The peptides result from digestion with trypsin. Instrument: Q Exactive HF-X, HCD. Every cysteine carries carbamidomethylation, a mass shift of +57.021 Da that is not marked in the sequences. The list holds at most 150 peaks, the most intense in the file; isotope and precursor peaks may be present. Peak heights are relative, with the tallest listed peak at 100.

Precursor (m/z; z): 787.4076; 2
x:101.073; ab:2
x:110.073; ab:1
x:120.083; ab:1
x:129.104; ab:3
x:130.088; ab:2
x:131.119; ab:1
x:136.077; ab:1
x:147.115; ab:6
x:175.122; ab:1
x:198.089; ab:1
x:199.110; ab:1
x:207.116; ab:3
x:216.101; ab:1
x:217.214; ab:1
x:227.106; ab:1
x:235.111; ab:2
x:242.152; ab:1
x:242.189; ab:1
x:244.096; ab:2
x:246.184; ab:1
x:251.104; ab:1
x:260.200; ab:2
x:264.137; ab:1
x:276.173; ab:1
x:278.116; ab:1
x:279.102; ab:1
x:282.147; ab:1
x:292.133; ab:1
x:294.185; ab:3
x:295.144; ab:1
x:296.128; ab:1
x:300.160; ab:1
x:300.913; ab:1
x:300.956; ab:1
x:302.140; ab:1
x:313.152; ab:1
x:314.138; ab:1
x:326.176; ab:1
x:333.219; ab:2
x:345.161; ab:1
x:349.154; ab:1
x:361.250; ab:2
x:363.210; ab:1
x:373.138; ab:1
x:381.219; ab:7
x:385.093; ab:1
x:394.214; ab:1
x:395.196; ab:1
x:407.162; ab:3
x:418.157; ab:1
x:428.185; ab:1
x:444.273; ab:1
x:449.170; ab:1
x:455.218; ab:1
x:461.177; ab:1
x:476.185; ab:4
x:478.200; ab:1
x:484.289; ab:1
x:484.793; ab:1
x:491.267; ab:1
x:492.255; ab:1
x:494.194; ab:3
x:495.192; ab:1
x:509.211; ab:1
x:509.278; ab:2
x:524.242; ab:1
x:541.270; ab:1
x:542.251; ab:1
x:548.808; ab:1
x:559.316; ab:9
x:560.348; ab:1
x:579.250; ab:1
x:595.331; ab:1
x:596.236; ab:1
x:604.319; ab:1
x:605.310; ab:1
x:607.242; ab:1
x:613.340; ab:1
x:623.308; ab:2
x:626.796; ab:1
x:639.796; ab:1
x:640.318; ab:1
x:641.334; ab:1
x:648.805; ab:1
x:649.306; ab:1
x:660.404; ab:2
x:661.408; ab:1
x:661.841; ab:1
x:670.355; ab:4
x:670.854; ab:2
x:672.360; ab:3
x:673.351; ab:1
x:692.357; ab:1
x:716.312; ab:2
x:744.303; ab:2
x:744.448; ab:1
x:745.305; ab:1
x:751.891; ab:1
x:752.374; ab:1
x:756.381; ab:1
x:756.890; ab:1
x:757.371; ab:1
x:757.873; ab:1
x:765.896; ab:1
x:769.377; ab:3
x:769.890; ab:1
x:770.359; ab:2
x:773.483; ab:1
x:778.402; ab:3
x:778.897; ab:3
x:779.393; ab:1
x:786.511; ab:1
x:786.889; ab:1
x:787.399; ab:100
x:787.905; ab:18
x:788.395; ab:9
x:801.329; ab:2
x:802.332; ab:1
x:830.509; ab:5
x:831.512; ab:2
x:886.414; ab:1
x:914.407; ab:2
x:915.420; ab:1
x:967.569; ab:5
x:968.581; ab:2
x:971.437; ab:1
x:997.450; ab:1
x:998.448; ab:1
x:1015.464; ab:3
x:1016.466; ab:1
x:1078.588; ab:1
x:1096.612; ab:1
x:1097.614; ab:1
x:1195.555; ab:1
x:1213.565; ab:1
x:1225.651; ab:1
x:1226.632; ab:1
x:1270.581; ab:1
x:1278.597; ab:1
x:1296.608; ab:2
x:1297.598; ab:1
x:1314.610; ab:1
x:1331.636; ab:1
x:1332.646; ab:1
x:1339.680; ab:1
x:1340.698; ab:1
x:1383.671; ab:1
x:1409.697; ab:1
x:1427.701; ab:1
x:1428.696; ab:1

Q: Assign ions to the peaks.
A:
- 147.115: y1 +K
- 260.200: y2 +I
- 361.250: y3 +T
- 660.404: y6 +TPT
- 773.483: y7 +I
- 830.509: y8 +G
- 967.569: y9 +H
- 484.289: y9 2+
- 1096.612: y10 +E
- 548.808: y10 2+
- 1225.651: y11 +E
- 613.340: y11 2+
- 670.355: y12 2+ +N
- 751.891: y13 2+ +Y
- 235.111: b2 +AY
- 349.154: b3 +N
- 478.200: b4 +E
- 607.242: b5 +E
- 744.303: b6 +H
- 801.329: b7 +G
- 914.407: b8 +I
- 1015.464: b9 +T
- 1213.565: b11 +PT
- 1314.610: b12 +T
- 1427.701: b13 +I
- 129.104: y1-H2O
- 130.088: y1-NH3
- 242.189: y2-H2O
- 1078.588: y10-H2O
- 604.319: y11-H2O 2+
- 661.841: y12-NH3 2+
- 461.177: b4-NH3
- 997.450: b9-H2O
- 1195.555: b11-H2O
- 1296.608: b12-H2O
- 648.805: b12-H2O 2+
- 649.306: b12-NH3 2+
- 1409.697: b13-H2O
- 207.116: a2
- 579.250: a5
- 716.312: a6
- 886.414: a8
- 778.402: p-H2O 2+
- 199.110: internal TP
- 216.101: internal NE-CO
- 244.096: internal NE
- 278.116: internal YN
- 282.147: internal TPT-H2O
- 300.160: internal TPT
- 373.138: internal NEE
- 407.162: internal YNE
- 110.073: immonium H
- 136.077: immonium Y
- 484.793: y9 2+ 13C
- 661.408: y6 13C
- 670.854: y12 2+ 13C
- 745.305: b6 13C
- 778.897: p-H2O 2+ 13C
- 779.393: p-H2O 2+ 13C2
- 802.332: b7 13C
- 831.512: y8 13C
- 998.448: b9-H2O 13C
- 1016.466: b9 13C
- 1097.614: y10 13C
- 1428.696: b13 13C

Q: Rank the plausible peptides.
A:
1. AYNEEHGITPTTIK 99%

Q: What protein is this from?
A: UvrABC system protein B (uvrB, A0A1D2LJC5, Brochothrix thermosphacta), residues 577 to 590.

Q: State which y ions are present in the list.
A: y1, y2, y3, y6, y7, y8, y9, y10, y11, y12 and y13.

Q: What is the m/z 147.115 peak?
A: m/z 147.115 is identified as y1, representing the last residue (K), charge 1+.

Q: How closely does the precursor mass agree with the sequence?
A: We calculate m/z 787.3965, so the error is +14.1 ppm.